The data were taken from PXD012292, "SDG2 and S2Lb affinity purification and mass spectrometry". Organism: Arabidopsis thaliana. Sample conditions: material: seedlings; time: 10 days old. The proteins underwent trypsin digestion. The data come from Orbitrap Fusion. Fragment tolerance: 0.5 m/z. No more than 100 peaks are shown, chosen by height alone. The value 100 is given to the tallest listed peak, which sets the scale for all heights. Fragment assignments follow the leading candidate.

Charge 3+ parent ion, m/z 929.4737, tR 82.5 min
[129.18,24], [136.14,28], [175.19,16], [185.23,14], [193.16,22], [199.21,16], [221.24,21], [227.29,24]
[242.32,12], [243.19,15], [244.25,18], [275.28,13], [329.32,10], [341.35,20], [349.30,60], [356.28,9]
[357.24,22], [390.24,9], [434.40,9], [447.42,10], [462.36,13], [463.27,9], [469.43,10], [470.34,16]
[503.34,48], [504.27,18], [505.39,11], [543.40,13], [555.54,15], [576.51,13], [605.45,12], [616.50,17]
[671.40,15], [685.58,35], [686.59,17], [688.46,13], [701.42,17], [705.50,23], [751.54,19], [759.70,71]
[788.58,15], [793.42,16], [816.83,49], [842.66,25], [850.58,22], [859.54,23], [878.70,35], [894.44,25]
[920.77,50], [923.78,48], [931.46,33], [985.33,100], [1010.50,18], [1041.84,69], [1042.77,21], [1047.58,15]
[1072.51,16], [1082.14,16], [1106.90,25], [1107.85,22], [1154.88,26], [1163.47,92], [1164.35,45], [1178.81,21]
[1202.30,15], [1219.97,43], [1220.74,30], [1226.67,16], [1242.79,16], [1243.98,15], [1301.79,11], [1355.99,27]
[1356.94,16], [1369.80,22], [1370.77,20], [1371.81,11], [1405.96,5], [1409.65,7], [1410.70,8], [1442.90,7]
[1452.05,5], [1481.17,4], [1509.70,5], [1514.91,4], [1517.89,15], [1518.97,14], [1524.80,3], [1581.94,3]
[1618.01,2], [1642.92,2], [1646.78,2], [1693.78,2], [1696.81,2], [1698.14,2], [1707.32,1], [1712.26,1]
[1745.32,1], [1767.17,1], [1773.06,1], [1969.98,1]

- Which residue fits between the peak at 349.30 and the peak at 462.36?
  The observed gap, 113.06, agrees with the residue mass of leucine or isoleucine (L/I), 113.08.

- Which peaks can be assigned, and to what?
  129.18 is y1-H2O | 136.14 is immonium Y | 193.16 is a2 | 221.24 is b2 | 275.28 is y3 | 349.30 is b3 | 390.24 is y4 | 434.40 is a4 | 462.36 is b4 | 555.54 is y11++ | 576.51 is b5 | 685.58 is y13++ | 688.46 is b6-NH3 | 701.42 is y7 | 705.50 is b6 | 788.58 is y8 | 859.54 is y9 | 923.78 is p-H2O+++ | 985.33 is y19++ | 1041.84 is y20++ | 1163.47 is y22++ | 1219.97 is y23++ | 1369.80 is y13 | 1370.77 is y13 isotope | 1514.91 is b14

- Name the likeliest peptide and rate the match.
  - GYQINEILTNGTLPYHIASPVDDAGK: 99%

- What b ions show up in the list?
  b2, b3, b4, b5, b6 and b14.